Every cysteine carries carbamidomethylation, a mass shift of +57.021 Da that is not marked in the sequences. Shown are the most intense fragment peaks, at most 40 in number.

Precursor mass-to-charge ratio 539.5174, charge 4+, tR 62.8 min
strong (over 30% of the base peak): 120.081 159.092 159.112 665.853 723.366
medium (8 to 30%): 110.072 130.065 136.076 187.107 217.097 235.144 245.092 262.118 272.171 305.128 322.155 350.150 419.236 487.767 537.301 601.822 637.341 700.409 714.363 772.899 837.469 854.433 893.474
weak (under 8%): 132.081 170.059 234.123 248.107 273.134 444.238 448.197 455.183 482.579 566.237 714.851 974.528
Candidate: FNWYVN(+0.98)GAEVHHAQTKPR - very high
Elemental formula: C98H139N29O27
Calculated mass: 2154.0395 Da
Error: +0.5 ppm
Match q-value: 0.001
Neutral mass: 2154.040 Da
Residues the ladder does not order: F1-N2, A13-K16, P17-R18
Identified fragments: imm. F = 120.081 | y13^2 = 723.366 | imm. W = 159.092 | y12^2 = 665.853 | imm. Y = 136.076 | y14^2 = 772.899 | b2 = 262.118 | int WY-28 = 322.155 | y8^2 = 487.767 | y7 = 837.469 | y6 = 700.409 | imm. H = 110.072 | y10^2 = 601.822 | y15^2 = 854.433 | b2-17 = 245.092 | y9^2 = 537.301 | y7^2 = 419.236 | y2 = 272.171 | y11^2 = 637.341 | y13-18^2 = 714.363 | int WY = 350.150 | y8 = 974.528 | y13^3 = 482.579 | b3 = 448.197 | y12^3 = 444.238 | a2 = 234.123 | y13-17^2 = 714.851

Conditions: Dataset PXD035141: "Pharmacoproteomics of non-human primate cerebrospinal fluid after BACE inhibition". The sample is from Macaca mulatta. Sample conditions: material: cerebrospinal fluid. The proteins underwent trypsin digestion. Note that the data were acquired on Q Exactive with HCD fragmentation.